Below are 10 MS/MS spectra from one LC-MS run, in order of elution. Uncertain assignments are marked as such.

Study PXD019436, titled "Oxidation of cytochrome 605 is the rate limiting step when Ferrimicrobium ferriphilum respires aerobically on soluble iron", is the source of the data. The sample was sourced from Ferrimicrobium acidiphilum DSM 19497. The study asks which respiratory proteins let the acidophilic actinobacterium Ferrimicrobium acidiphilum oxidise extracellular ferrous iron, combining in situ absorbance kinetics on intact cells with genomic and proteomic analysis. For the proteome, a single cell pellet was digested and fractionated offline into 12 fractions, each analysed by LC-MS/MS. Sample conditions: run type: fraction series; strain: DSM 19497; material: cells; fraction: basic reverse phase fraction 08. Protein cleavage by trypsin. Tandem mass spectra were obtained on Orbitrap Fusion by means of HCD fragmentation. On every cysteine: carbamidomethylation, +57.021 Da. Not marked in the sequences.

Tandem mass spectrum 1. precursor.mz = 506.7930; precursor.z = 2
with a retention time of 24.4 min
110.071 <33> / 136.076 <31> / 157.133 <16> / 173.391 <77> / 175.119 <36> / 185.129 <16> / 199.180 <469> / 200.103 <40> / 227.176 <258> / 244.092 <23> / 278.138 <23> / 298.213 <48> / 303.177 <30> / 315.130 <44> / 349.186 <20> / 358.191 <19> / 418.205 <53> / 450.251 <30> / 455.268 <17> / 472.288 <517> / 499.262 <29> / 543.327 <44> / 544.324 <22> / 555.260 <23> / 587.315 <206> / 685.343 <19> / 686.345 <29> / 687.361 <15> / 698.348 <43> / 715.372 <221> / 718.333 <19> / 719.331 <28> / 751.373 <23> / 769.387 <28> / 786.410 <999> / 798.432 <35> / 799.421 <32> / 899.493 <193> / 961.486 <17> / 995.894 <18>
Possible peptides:
1. ILAQDPISR (confidence 0.99)
Organism: Ferrimicrobium acidiphilum
Fragment assignments: 786.410 y(7) | 472.288 y(4) | 199.180 a(2) | 227.176 b(2) | 715.372 y(6) | 587.315 y(5) | 899.493 y(8) | 298.213 b(3) | 315.130 internal AQD | 698.348 y(6)-17 | 200.103 internal AQ | 175.119 y(1) | 450.251 y(8)(2+) | 769.387 y(7)-17 | 244.092 internal QD | 349.186 y(6)-18(2+) | 358.191 y(6)(2+) | 185.129 internal LA | 157.133 internal LA-28

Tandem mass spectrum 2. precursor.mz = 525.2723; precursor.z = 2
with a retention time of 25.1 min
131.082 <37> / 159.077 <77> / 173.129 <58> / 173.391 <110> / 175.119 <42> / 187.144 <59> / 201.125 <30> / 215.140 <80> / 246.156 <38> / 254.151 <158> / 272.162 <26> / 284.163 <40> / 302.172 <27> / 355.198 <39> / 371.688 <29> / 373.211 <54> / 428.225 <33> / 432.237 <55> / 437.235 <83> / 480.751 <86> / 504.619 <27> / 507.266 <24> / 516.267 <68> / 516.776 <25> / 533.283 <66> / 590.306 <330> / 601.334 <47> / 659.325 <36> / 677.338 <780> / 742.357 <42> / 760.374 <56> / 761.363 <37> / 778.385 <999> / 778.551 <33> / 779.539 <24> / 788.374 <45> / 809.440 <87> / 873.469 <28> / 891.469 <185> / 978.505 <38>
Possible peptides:
1. ASLTSGTWAR (confidence 0.99)
Organism: Ferrimicrobium acidiphilum
Fragment assignments: 778.385 y(7) | 677.338 y(6) | 590.306 y(5) | 891.469 y(8) | 254.151 b(3)-18 | 480.751 y(9)-18(2+) | 437.235 y(8)-18(2+) | 215.140 internal LT | 159.077 b(2) | 516.267 precursor-18(2+) | 533.283 y(4) | 187.144 internal LT-28 | 173.129 internal SL-28 | 760.374 y(7)-18 | 432.237 y(3) | 373.211 b(4) | 175.119 y(1) | 284.163 internal SLT-18 | 355.198 b(4)-18 | 246.156 y(2) | 978.505 y(9) | 131.082 a(2) | 761.363 y(7)-17 | 659.325 y(6)-18 | 201.125 internal SL | 302.172 internal SLT | 272.162 b(3)

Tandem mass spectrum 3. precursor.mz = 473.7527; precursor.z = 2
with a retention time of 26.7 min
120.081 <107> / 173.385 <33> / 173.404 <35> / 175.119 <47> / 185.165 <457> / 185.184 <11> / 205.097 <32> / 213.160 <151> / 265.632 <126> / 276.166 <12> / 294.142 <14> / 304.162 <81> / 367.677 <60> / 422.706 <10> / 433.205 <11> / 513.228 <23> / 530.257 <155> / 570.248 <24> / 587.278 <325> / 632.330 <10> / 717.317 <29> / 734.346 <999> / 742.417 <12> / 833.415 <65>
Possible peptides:
1. LVFGPQ(+0.98)ER (confidence 0.99)
Organism: Ferrimicrobium acidiphilum
Fragment assignments: 734.346 y(6) | 185.165 a(2) | 587.278 y(5) | 530.257 y(4) | 213.160 b(2) | 265.632 y(4)(2+) | 120.081 F immonium | 304.162 y(2) | 833.415 y(7) | 367.677 y(6)(2+) | 175.119 y(1) | 205.097 internal FG | 717.317 y(6)-17 | 570.248 y(5)-17 | 513.228 y(4)-17 | 294.142 y(5)(2+) | 433.205 y(3)

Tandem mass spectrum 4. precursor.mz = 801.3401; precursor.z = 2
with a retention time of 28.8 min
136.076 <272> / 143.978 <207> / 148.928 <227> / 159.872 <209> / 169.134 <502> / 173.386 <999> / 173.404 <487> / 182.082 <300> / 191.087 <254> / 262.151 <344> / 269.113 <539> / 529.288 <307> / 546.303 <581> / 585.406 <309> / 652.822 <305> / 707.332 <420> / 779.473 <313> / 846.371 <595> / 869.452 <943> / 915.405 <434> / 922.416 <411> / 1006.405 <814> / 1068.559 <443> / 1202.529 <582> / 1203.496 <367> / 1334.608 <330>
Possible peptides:
1. SHSFTTGQCPVMSY (confidence 0.90)
Organism: Ferrimicrobium acidiphilum
Fragment assignments: 1006.405 b(9) | 846.371 b(8) | 1202.529 b(11) | 269.113 y(2) | 182.082 y(1) | 136.076 Y immonium

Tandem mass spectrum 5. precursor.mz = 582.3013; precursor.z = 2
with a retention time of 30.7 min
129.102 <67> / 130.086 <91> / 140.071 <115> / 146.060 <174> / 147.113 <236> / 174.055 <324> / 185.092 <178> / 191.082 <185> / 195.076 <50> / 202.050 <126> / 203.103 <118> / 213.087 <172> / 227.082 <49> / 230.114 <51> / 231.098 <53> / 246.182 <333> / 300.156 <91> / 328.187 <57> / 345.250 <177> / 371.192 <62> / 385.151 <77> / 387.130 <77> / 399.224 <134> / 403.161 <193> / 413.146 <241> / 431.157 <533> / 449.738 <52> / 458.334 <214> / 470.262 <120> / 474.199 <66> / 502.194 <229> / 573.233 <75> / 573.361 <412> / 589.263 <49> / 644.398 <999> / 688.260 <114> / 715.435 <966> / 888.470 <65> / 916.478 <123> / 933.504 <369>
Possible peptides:
1. ETW(+31.99)AADLVVK (confidence 0.90)
Organism: Ferrimicrobium acidiphilum
Fragment assignments: 644.398 y(6) | 715.435 y(7) | 431.157 b(3)-18 | 573.361 y(5) | 933.504 y(8) | 246.182 y(2) | 147.113 y(1) | 502.194 b(4)-18 | 458.334 y(4) | 345.250 y(3) | 213.087 b(2)-18 | 399.224 internal ADLV | 916.478 y(8)-17 | 203.103 a(2) | 688.260 b(6)-18 | 130.086 y(1)-17 | 300.156 internal ADL | 573.233 b(5)-18 | 129.102 y(1)-18 | 371.192 internal AADL | 328.187 internal DLV | 231.098 b(2)

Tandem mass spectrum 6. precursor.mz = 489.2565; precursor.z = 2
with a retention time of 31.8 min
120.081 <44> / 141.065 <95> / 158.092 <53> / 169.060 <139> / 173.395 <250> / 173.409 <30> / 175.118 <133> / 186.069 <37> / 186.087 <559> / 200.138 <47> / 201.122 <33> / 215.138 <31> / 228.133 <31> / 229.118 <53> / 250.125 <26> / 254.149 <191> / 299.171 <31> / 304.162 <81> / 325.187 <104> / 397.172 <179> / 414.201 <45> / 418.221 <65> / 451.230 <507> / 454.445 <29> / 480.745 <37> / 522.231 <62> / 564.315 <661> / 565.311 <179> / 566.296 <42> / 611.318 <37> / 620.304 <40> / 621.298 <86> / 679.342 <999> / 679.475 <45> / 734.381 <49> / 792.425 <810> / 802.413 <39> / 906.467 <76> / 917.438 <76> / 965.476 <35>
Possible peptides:
1. ANLDIFER (confidence 0.99)
Organism: Ferrimicrobium acidiphilum
Fragment assignments: 679.342 y(5) | 792.425 y(6) | 564.315 y(4) | 186.087 b(2) | 451.230 y(3) | 397.172 b(4)-17 | 169.060 b(2)-17 | 175.118 y(1) | 304.162 y(2) | 906.467 y(7) | 158.092 a(2) | 229.118 internal LD | 200.138 internal NL-28 | 414.201 b(4) | 120.081 F immonium | 480.745 precursor-17(2+) | 201.122 internal LD-28 | 299.171 b(3) | 228.133 internal NL

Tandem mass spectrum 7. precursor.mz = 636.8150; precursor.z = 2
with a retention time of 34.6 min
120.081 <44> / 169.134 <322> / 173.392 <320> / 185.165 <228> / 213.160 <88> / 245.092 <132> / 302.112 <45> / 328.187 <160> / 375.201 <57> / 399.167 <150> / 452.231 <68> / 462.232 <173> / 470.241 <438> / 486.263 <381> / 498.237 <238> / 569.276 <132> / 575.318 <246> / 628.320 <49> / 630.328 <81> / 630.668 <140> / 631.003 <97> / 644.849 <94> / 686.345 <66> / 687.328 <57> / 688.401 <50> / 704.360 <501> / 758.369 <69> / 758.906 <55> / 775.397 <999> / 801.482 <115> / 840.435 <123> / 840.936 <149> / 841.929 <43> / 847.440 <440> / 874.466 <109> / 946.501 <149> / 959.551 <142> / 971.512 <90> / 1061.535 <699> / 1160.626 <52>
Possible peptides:
1. FN(-17.03)GPVAELSNNK (confidence 0.75)
Fragment assignments: 775.397 y(7) | 704.360 y(6) | 470.241 a(5) | 486.263 y(9)(2+) | 575.318 y(5) | 498.237 b(5) | 462.232 y(4) | 399.167 b(4) | 569.276 b(6) | 245.092 b(2) | 874.466 y(8) | 971.512 y(9) | 758.369 y(7)-17 | 686.345 y(6)-18 | 687.328 y(6)-17 | 375.201 y(3) | 302.112 b(3) | 120.081 F immonium

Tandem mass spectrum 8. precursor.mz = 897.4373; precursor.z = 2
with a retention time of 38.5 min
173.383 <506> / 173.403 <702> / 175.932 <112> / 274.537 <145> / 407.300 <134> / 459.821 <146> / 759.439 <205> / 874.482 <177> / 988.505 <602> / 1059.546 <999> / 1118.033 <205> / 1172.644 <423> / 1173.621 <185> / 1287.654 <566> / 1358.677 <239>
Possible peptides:
1. ASYNADLANDLGN(+0.98)LVSR (confidence 0.80)
Fragment assignments: 1059.546 y(10) | 988.505 y(9) | 1287.654 y(12) | 1172.644 y(11) | 1358.677 y(13) | 759.439 y(7)

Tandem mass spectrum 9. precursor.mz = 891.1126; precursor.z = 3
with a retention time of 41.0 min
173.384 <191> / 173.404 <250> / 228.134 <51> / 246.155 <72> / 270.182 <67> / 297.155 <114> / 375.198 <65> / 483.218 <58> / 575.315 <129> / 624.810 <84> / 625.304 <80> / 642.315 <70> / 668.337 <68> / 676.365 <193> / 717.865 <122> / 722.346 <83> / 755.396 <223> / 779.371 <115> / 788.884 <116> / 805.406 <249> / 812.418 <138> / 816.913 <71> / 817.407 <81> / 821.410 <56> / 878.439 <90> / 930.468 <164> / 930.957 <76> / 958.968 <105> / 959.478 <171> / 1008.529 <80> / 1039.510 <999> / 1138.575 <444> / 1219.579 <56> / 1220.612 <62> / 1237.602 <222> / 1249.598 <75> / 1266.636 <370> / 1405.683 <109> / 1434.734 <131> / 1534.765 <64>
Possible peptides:
1. GLVQQ(+0.98)DLGPVDNPAQVFSETSLEAR (confidence 0.50)
2. GLVQ(+0.98)QDLGPVDNPAQVFSETSLEAR (confidence 0.45)
The peaks do not settle the modification site.
Organism: Ferrimicrobium acidiphilum
Fragment assignments under the best match: 1039.510 y(9) | 1138.575 y(10) | 1266.636 y(11) | 805.406 y(7) | 755.396 b(7) | 1237.602 b(12) | 676.365 y(6) | 959.478 y(18)(2+)+i | 930.468 y(17)(2+) | 812.418 b(8) | 1434.734 y(13) | 575.315 y(5) | 717.865 y(13)(2+) | 297.155 internal PAQ | 1405.683 b(14) | 958.968 y(18)(2+) | 624.810 y(11)-18(2+) | 1008.529 b(10) | 625.304 y(11)-17(2+) | 1249.598 y(11)-17 | 246.155 y(2) | 642.315 b(6) | 270.182 b(3) | 375.198 y(3) | 1219.579 b(12)-18 | 228.134 internal VQ

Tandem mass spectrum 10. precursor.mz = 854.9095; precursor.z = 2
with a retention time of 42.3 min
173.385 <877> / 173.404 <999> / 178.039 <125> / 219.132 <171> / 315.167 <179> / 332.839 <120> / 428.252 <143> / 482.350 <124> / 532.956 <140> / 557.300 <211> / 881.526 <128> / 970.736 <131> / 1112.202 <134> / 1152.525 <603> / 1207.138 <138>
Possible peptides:
1. VTNIEPGMVGDTEFSL (confidence 0.90)
Organism: Ferrimicrobium acidiphilum
Fragment assignments: 1152.525 y(11) | 557.300 b(5) | 315.167 b(3) | 219.132 y(2) | 428.252 b(4)